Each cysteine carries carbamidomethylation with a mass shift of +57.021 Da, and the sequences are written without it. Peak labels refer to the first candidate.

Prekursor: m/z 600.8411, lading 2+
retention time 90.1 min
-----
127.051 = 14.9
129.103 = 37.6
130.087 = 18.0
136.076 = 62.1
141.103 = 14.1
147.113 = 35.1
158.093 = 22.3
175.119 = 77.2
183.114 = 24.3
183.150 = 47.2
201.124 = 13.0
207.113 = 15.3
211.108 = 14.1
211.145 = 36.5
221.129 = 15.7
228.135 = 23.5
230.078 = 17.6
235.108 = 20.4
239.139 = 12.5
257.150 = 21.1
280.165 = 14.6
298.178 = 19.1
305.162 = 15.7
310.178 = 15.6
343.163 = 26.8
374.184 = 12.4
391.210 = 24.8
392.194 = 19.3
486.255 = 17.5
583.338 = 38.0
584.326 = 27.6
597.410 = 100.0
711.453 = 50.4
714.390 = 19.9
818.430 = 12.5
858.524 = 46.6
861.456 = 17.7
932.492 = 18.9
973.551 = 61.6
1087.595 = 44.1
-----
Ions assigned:
175.119,y1 +R
597.410,y5
711.453,y6 +N
858.524,y7 +F
973.551,y8 +D
1087.595,y9 +N
228.135,b2 +IN
343.163,b3 +D
158.093,y1-NH3
211.108,b2-NH3
183.150,PL-CO internal
211.145,PL internal
230.078,ND internal
Suggested sequence: INDFNPLLVR
Estimated probability: 0.99
Competing matches: none
Modifications: none
Formula: C55H89N15O15
Precursor mass error: +1.2 ppm
Backbone bonds with an ion: 6 of 9
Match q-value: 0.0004
Protein match: Chitin-binding type-2 domain-containing protein (A0A8R2GAW5)
Taxon: Bombyx mori
Residues whose order the peaks leave open: P6-V9

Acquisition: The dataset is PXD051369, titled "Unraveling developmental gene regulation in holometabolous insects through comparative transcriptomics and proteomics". The sample derives from Bombyx mori. The proteins underwent trypsin digestion. Which instrument and fragmentation? Orbitrap Exploris 480 and HCD.